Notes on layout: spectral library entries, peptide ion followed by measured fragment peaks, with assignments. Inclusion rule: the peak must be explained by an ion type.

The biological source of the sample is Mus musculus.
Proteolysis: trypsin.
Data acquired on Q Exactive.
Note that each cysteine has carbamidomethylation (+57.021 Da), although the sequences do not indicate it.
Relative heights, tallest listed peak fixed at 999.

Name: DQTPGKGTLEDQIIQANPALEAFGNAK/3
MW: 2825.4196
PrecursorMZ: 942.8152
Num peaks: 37
169.097 45 internal-PA
200.103 38 internal-QA
227.066 44 b2-NH3+
242.150 138 internal-QI
244.093 579 b2+
283.176 133 internal-PGK
314.146 34 internal-QAN
345.141 299 b3+
389.214 140 y4+
390.176 53 internal-AFGN
411.225 59 internal-PALE
441.247 38 internal-PGKGT
482.262 41 internal-PALEA
509.272 39 y10++
509.772 49 y10++ iso1
536.283 198 y5+
554.331 72 internal-PGKGTL
607.320 333 y6+
626.795 196 b12-H2O++
635.799 201 b12++
692.340 146 b13++
736.362 277 y7+
848.431 112 b16++
849.445 253 y8+
920.485 118 y9+
999.524 57 y10-H2O+
1009.496 54 b10-H2O+
1017.537 999 y10+
1027.508 177 b10+
1131.580 493 y11+
1142.534 172 b11+
1202.616 456 y12+
1270.591 172 b12+
1313.649 165 y13-NH3+
1330.682 228 y13+
1383.680 68 b13+
1443.762 201 y14+
Conf.: 99%

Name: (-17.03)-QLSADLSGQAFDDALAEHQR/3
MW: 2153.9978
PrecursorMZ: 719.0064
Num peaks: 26
131.082 126 internal-SA-CO
159.077 110 internal-SA
175.119 174 y1+
201.123 130 internal-LS
225.124 220 b2+
257.124 134 internal-GQA
273.119 142 internal-SGQ
274.103 865 internal-SAD
294.145 243 b3-H2O+
312.155 490 b3+
344.155 138 internal-SGQA
365.182 445 b4-H2O+
383.193 254 b4+
440.236 581 y3+
498.220 681 b5+
569.280 275 y4+
636.801 162 y11++
640.319 787 y5+
729.344 223 y13++
753.400 500 y6+
772.860 548 y14++
824.438 534 y7+
939.460 521 y8+
1054.492 999 y9+
1201.562 776 y10+
1272.589 527 y11+
Conf.: 99%